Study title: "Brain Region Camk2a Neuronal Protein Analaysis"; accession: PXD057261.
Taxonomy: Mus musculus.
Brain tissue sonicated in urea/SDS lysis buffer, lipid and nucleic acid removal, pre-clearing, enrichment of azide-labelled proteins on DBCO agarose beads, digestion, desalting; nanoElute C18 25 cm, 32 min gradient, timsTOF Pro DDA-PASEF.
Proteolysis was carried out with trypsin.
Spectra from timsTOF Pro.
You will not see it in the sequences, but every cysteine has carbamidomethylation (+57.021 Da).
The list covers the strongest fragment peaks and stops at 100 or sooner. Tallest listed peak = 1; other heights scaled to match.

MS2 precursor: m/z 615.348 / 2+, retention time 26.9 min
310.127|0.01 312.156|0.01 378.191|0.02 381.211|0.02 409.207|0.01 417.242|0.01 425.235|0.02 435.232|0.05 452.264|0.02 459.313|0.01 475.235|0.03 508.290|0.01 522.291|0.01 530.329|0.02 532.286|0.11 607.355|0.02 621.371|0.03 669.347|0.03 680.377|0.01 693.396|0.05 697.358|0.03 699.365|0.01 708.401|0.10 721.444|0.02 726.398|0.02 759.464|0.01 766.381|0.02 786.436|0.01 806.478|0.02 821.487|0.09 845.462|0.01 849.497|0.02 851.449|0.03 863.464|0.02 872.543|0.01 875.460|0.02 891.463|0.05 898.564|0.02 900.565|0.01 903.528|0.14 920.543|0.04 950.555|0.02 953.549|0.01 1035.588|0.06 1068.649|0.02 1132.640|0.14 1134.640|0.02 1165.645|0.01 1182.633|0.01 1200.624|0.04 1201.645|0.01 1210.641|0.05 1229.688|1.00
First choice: PPDVISLSFVR
P(correct): 0.99
Not ruled out: none
Modifications: none
Calculated mass: 1228.6816 Da
Intensity explained: 64%
Cleavages seen: 7 of 10
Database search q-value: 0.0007
From protein: Leucine-rich glioma-inactivated protein 1 (Lgi1, Q9JIA1)
Organism: Mus musculus
Observed mass: 1228.681 Da
Termini: one end was not made by the enzyme
What each peak is:
312.156: internal PDV
381.211: a4
409.207: b4
452.264: y8-NH3++
508.290: y4
522.291: b5
621.371: y5
708.401: y6
821.487: y7
903.528: y8-NH3
920.543: y8
1035.588: y9
1132.640: y10
1229.688: p